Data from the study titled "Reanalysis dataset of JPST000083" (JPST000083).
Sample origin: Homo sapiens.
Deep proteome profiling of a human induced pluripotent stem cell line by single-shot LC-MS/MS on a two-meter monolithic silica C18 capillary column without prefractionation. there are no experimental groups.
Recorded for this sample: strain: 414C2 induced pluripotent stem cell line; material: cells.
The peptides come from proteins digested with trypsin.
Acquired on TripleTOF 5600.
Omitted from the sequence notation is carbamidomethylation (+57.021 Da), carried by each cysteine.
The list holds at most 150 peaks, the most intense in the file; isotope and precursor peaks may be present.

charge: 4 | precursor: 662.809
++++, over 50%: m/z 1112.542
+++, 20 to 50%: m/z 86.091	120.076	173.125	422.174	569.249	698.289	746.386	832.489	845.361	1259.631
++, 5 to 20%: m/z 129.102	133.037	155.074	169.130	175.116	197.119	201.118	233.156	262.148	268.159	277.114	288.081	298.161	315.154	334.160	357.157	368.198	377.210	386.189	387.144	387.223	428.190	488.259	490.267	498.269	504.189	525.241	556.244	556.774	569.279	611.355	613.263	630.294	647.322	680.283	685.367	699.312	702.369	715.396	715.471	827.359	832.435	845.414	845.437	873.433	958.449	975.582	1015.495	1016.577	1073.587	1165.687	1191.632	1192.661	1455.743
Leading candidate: SLNAFNVGDDCPVFPGLFEFCSR (0.99)
Modifications: only the fixed ones; Chemical formula: C118H170N30O36S2; Matched intensity: 31%; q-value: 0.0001; Protein: Histone deacetylase 3 (HDAC3, O15379)
Identified fragments: 173.125: a2+, 175.116: y1+, 262.148: y2+, 288.081: int. GDD, 357.157: int. CPV, 368.198: b4-H2O+, 422.174: y3+, 498.269: int. PVFPG, 556.774: y9++, 569.249: y4+, 611.355: int. PVFPGL, 630.294: y10++, 647.322: b6+, 680.283: y5-H2O+, 698.289: y5+, 746.386: b7+, 827.359: y6-H2O+, 845.361: y6+, 958.449: y7+